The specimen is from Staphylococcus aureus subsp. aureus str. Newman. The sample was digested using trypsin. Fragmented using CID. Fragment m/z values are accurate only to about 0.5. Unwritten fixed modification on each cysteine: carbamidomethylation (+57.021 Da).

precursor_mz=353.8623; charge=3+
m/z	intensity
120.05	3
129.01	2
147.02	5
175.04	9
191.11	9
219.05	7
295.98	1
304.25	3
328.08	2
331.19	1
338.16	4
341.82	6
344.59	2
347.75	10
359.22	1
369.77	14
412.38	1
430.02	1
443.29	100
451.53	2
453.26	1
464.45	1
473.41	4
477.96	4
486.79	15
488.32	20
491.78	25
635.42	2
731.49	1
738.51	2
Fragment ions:
- y3++ +IIK(+8.01), 191.11
- y6 +GYH, 738.51
- y6++, 369.77
- y7++ +F, 443.29
- y8++ +S, 486.79
- b2 +SS, 175.04
- y8-H2O++, 477.96
- b3-H2O, 304.25
- a2, 147.02
- immonium F, 120.05
Peptide matches: {"SSFGYHIIK(+8.01)": "confident"}
Precursor mass error: +1.0 ppm; Intensity explained: 63%; Cleavages seen: 4 of 8; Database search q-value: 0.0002; Protein match: Foldase protein PrsA (prsA, A6QI23); Order not fixed by the main ion series: G4-H6, I7-K9